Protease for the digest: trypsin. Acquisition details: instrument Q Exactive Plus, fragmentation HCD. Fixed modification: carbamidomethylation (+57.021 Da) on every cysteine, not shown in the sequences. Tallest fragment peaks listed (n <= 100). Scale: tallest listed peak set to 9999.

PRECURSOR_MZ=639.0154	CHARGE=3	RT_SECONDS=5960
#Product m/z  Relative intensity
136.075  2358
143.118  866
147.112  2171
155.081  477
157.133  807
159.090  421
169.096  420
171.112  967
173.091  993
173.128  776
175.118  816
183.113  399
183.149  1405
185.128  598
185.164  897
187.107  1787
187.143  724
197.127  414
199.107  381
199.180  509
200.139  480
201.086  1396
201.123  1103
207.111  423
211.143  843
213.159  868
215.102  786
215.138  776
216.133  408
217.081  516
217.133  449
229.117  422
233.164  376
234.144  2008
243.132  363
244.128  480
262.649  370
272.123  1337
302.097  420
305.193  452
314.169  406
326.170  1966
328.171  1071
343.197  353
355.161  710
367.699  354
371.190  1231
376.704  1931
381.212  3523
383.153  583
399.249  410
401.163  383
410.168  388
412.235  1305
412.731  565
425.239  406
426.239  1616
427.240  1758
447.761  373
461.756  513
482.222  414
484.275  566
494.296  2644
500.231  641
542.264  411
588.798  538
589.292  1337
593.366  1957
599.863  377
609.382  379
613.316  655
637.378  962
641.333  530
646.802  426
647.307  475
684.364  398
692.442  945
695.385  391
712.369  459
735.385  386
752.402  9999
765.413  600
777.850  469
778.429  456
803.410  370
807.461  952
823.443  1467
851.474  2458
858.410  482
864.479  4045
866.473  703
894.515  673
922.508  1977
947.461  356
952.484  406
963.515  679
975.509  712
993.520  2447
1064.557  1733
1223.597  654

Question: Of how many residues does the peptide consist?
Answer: 18 amino acid residues.

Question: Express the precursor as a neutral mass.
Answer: The value is 1914.024 Da, the product of (m/z − 1.00728) and 3.

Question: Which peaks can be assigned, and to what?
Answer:
- 143.118: int. VA-CO
- 147.112: y1
- 171.112: int. VA
- 173.091: int. AE-CO
- 183.149: int. PL-CO
- 185.164: int. VI-CO
- 187.107: int. DV-CO
- 197.127: int. VP
- 201.086: int. AE
- 201.123: int. LD-CO
- 211.143: int. PL
- 213.159: int. VI
- 215.102: int. DV
- 216.133: y2-H2O
- 229.117: int. LD
- 234.144: y2
- 262.649: b5++
- 272.123: int. GDV
- 302.097: int. EGD
- 314.169: int. DVV
- 326.170: int. PLD
- 328.171: b3
- 367.699: b7-H2O++
- 371.190: int. GDVV
- 376.704: b7++
- 381.212: y3
- 401.163: int. EGDV
- 425.239: int. VPLD
- 426.239: b8++
- 427.240: b4
- 461.756: b9++
- 494.296: y4
- 593.366: y5
- 609.382: a6
- 637.378: b6
- 752.402: b7
- 807.461: y7
- 851.474: b8
- 864.479: y8
- 894.515: a9
- 922.508: b9
- 975.509: y9-H2O
- 993.520: y9
- 1064.557: y10
- 1223.597: b12

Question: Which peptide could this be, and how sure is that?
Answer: GNRVPLDVAEGDVVIFSK, 99%

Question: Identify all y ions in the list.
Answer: y1, y2, y3, y4, y5, y7, y8, y9 and y10.

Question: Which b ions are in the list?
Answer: b3, b4, b5, b6, b7, b8, b9 and b12.

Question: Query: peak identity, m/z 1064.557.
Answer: What appears at m/z 1064.557 is y10, namely the last 10 residues (AEGDVVIFSK), charge 1+.

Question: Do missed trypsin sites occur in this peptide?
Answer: 1, on the C-terminal side of R3.